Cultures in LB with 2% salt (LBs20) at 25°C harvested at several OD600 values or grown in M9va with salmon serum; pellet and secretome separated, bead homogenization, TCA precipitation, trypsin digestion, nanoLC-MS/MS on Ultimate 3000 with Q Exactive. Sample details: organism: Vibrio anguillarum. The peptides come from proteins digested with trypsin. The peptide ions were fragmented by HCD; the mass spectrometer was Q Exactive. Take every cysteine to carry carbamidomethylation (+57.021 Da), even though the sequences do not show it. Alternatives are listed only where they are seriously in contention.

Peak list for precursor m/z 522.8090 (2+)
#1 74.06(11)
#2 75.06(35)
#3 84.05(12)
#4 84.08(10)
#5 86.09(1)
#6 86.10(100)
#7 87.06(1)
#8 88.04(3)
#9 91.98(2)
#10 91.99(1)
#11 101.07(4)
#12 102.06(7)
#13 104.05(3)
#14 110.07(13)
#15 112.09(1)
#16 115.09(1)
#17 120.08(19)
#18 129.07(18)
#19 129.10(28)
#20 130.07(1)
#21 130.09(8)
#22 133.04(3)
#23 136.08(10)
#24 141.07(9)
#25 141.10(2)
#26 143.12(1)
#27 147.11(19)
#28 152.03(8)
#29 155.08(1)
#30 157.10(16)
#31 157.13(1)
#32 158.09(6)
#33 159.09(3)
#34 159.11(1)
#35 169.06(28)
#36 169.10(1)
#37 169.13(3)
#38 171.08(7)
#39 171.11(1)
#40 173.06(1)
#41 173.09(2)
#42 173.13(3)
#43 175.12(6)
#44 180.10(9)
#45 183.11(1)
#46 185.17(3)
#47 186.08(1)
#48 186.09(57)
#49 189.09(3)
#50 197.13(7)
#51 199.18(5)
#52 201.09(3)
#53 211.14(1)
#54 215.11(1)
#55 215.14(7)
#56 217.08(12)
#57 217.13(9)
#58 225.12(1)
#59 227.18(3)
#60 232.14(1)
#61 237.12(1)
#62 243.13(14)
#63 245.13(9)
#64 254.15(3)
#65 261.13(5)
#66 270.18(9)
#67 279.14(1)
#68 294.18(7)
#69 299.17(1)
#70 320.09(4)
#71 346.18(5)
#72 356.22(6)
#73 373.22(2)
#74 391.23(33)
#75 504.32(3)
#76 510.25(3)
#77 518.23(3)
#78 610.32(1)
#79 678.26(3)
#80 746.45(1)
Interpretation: GQIEILPFK (confidence 0.50) / GQIEIIPFK (confidence 0.50)
Ions assigned, assuming the first:
84.05	E-H2O immonium
84.08	K-NH3 immonium
86.10	L/I immonium
101.07	Q immonium
102.06	E immonium
120.08	F immonium
129.10	y1-H2O
130.09	y1-NH3
147.11	y1
158.09	a2
169.06	b2-NH3
186.09	b2
199.18	internal IL-CO
211.14	internal LP
215.14	internal IE-CO
217.13	internal PF-CO
225.12	internal IE-H2O
227.18	internal IL
243.13	internal IE
245.13	internal PF
294.18	y2
299.17	b3
356.22	internal IEI
373.22	y3-H2O
391.23	y3
504.32	y4
746.45	y6